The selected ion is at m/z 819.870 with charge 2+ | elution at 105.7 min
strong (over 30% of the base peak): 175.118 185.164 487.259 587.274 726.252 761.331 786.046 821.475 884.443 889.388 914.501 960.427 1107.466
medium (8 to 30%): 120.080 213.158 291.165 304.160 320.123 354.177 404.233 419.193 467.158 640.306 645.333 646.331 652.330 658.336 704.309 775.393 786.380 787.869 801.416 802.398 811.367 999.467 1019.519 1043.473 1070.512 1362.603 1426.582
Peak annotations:
- immonium F, 120.080
- y1, 175.118
- a2, 185.164
- b2, 213.158
- DGF internal, 320.123
- DGFM[Oxidation] internal, 467.158
- y4, 487.259
- y6, 704.309
- y7, 761.331
- parent-CH4SO(2+), 787.869
- y8, 889.388
- y9, 960.427
- y10, 1107.466
- y13, 1426.582
Peptide call: VIDGFM[Oxidation]AQGGC[Carbamidomethyl]PNTR
Probability: 99%
Monoisotopic mass: 1637.7290 Da
Bonds covered: 8 of 14
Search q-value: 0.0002
Precursor neutral mass: 1637.725 Da
Residues whose order the peaks leave open: V1-I2, D3-F5, G10-C11, P12-T14

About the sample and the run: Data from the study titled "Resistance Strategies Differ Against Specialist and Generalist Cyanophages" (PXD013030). Conditions of this sample: organism: Synechococcus; treatment: cyanophage infection. The peptides come from proteins digested with trypsin. Instrument: Q Exactive; fragmentation: HCD.